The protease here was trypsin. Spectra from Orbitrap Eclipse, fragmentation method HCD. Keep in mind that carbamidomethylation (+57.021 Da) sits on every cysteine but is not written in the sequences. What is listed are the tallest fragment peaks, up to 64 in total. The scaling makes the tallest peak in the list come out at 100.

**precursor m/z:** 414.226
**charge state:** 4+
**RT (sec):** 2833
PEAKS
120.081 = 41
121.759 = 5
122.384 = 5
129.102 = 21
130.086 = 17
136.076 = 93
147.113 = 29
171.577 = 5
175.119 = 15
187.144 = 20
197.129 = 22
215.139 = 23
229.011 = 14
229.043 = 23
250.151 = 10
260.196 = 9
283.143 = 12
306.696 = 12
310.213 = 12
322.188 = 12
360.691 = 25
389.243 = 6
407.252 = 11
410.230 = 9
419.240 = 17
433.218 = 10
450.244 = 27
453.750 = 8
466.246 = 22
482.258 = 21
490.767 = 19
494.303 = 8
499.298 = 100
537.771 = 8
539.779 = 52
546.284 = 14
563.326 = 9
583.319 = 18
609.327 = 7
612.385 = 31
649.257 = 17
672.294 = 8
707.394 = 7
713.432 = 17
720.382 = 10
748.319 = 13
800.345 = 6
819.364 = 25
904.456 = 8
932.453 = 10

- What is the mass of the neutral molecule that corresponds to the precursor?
  Subtract 1.00728 from the m/z and multiply the result by 4: 1652.875 Da.

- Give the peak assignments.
  120.081: imm(F) | 450.244: y3 | 360.691: b6++ | 482.258: b9++ | 583.319: b5 | 175.119: y1 | 546.284: b10++ | 322.188: y2 | 433.218: y3-NH3 | 720.382: b6 | 410.230: b7++ | 563.326: y4 | 537.771: b10-NH3++ | 453.750: b8++

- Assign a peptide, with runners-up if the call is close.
  RLPTDHVSGQLQFR
Confidence in the match: 0.99

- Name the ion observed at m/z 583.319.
  The peak at m/z 583.319 belongs to b5, i.e. the first 5 residues (RLPTD), charge 1+.

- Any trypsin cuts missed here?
  The chain stayed uncut after R1, which makes 1.

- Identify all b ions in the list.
  b5, b6, b7, b8, b9 and b10.

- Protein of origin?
  E3 ubiquitin-protein ligase HECW1 (HECW1, Q76N89), residues 326 to 339.